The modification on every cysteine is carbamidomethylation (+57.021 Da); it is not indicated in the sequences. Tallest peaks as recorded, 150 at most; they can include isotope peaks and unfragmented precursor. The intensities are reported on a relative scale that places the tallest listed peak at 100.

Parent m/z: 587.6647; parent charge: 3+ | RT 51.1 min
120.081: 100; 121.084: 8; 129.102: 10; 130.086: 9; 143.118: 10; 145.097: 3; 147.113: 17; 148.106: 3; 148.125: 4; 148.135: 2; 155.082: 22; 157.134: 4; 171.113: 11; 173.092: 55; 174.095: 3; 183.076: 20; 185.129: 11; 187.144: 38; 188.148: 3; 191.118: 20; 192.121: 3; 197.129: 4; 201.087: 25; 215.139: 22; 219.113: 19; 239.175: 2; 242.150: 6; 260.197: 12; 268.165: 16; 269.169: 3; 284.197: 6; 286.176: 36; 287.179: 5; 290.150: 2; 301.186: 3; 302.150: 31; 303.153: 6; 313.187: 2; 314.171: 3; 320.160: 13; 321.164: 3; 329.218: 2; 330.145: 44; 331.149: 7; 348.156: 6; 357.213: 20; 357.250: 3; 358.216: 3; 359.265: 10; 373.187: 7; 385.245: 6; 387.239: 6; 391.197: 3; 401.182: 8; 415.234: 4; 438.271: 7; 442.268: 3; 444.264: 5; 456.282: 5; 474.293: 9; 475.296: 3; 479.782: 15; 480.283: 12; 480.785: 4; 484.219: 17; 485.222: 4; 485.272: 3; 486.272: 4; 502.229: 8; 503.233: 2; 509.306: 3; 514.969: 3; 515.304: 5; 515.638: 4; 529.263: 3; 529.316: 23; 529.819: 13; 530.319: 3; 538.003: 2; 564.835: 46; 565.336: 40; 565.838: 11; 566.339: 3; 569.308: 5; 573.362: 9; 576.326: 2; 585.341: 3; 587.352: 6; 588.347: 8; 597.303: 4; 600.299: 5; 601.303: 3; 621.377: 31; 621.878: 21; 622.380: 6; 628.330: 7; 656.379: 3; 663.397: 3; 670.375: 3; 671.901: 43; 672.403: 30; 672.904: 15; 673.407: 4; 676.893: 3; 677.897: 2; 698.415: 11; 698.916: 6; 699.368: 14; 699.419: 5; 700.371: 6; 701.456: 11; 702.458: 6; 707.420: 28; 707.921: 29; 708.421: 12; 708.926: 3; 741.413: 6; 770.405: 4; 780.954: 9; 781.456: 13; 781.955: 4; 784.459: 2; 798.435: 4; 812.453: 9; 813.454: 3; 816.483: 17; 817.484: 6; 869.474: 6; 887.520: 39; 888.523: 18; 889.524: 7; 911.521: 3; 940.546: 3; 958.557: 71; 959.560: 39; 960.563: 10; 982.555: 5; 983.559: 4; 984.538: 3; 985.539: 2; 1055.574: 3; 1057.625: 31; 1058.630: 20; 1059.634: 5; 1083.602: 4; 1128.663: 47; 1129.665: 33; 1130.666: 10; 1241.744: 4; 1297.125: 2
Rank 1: EAFATIAVAADKVDVLK
Assignment confidence: secure
Molecular formula: C80H133N19O25
Calculated mass: 1759.9720 Da
Error: +0.2 ppm
Organism: Escherichia coli
Neutral mass: 1759.972 Da
Interpreted peaks:
  147.113 y1
  260.197 y2
  359.265 y3
  474.293 y4
  573.362 y5
  701.456 y6
  816.483 y7
  887.520 y8
  444.264 y8^2
  958.557 y9
  479.782 y9^2
  1057.625 y10
  529.316 y10^2
  1128.663 y11
  564.835 y11^2
  1241.744 y12
  621.377 y12^2
  671.901 y13^2
  707.420 y14^2
  780.954 y15^2
  201.087 b2
  348.156 b3
  129.102 y1-18
  130.086 y1-17
  456.282 y4-18
  940.546 y9-18
  698.415 y14-18^2
  183.076 b2-18
  330.145 b3-18
  401.182 b4-18
  502.229 b5-18
  173.092 a2
  320.160 a3
  143.118 internal-AV-28
  157.134 internal-IA-28
  171.113 internal-AV
  185.129 internal-IA
  187.144 internal-TI-28
  191.118 internal-AF-28
  197.129 internal-TI-18
  215.139 internal-TI
  219.113 internal-AF
  242.150 internal-AVA
  268.165 internal-ATI-18
  284.197 internal-IAV
  286.176 internal-ATI
  290.150 internal-AFA
  313.187 internal-AVAA
  314.171 internal-VDV
  357.213 internal-ATIA
  385.245 internal-TIAV
  391.197 internal-AFAT
  442.268 internal-KVDV
  120.081 immonium F
  121.084 immonium F 13C
  174.095 a2 13C
  188.148 internal-TI-28 13C
  192.121 internal-AF-28 13C
  269.169 internal-ATI-18 13C
  287.179 internal-ATI 13C
  321.164 a3 13C
  331.149 b3-18 13C
  358.216 internal-ATIA 13C
  475.296 y4 13C
  480.283 y9^2 13C
  480.785 y9^2 13C2
  503.233 b5-18 13C
  529.819 y10^2 13C
  530.319 y10^2 13C2
  565.336 y11^2 13C
  565.838 y11^2 13C2
  566.339 y11^2 13C3
  621.878 y12^2 13C
  622.380 y12^2 13C2
  672.403 y13^2 13C
  672.904 y13^2 13C2
  673.407 y13^2 13C3
  698.916 y14-18^2 13C
  699.419 y14-18^2 13C2
  702.458 y6 13C
  707.921 y14^2 13C
  708.421 y14^2 13C2
  708.926 y14^2 13C3
  781.456 y15^2 13C
  781.955 y15^2 13C2
  817.484 y7 13C
  888.523 y8 13C
  889.524 y8 13C2
  959.560 y9 13C
  960.563 y9 13C2
  1058.630 y10 13C
  1059.634 y10 13C2
  1129.665 y11 13C
  1130.666 y11 13C2

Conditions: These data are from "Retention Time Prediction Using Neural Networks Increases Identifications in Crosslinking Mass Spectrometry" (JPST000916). This one is from Escherichia coli. Protease used: trypsin. MS/MS acquired on Q Exactive.